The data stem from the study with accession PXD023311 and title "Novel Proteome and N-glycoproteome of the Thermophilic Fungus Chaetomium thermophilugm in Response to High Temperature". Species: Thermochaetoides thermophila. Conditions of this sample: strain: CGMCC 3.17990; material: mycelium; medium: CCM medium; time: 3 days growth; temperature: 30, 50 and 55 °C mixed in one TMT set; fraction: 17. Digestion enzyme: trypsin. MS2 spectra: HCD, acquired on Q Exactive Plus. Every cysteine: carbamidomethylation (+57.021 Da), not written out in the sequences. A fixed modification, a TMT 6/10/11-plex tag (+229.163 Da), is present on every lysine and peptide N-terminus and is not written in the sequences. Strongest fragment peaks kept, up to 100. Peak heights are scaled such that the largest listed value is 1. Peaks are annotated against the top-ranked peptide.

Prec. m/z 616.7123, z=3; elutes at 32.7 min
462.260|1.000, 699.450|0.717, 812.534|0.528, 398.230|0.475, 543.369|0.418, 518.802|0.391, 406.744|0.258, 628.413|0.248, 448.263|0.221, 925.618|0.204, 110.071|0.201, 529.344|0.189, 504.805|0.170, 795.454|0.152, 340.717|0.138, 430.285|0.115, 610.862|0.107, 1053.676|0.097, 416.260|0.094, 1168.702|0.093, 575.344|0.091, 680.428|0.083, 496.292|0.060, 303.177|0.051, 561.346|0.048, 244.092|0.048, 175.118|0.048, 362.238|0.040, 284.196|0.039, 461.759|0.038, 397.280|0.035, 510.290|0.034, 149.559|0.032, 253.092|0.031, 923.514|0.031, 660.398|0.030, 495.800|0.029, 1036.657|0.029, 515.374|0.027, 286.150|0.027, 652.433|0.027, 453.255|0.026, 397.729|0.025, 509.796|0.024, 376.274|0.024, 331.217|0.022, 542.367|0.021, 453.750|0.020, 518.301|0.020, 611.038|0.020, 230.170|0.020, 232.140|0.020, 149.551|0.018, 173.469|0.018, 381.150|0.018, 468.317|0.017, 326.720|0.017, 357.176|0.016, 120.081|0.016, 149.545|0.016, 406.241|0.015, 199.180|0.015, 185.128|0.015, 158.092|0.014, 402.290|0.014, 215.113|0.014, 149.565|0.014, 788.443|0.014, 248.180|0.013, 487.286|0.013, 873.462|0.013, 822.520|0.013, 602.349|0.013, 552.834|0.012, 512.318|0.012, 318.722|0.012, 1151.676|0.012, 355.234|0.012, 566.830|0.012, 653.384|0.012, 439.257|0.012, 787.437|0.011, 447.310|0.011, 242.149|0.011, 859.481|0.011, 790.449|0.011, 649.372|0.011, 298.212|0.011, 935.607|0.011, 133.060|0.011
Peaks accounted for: y1+ +R = 175.118, y2+ +G = 232.140, y3+ +A = 303.177, y4+ +L = 416.260, y5+ +L = 529.344, y6+ +V = 628.413, y7+ +A = 699.450, y8+ +I = 812.534, y9+ +L = 925.618, y10+ +Q = 1053.676, y11+ +D = 1168.702, y12++ +H = 653.384, b1+ +T = 331.217, b2+ +V = 430.285, b3+ +L = 543.369, b4+ +H = 680.428, b4++ = 340.717, b5+ +D = 795.454, b5++ = 398.230, b6+ +Q = 923.514, b6++ = 462.260, b7++ +L = 518.802, b8++ +I = 575.344, b9++ +A = 610.862, b10++ +V = 660.398, y1-NH3+ = 158.092, y2-NH3+ = 215.113, y3-NH3+ = 286.150, y5-NH3+ = 512.318, y10-NH3+ = 1036.657, y11-NH3+ = 1151.676, b6-H2O++ = 453.255, b6-NH3++ = 453.750, b7-H2O++ = 509.796, b7-NH3++ = 510.290, b8-NH3++ = 566.830, b9-NH3++ = 602.349, a2+ = 402.290, a3+ = 515.374, a4+ = 652.433, precursor-NH3+++ = 611.038, int IA = 185.128, int QL = 242.149, int DQ = 244.092, int HD = 253.092, int IAV = 284.196, int LIA = 298.212, int QLI = 355.234, int DQL = 357.176, int HDQ = 381.150, int LIAV = 397.280, immonium H = 110.071, whole tag = 230.170
Assignment: TVLHDQLIAVLLAGR (confident, 99%)
Mods: only the fixed ones; Chemical formula: C81[13C]4H147N22[15N]O22; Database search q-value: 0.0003; Organism: Chaetomium thermophilum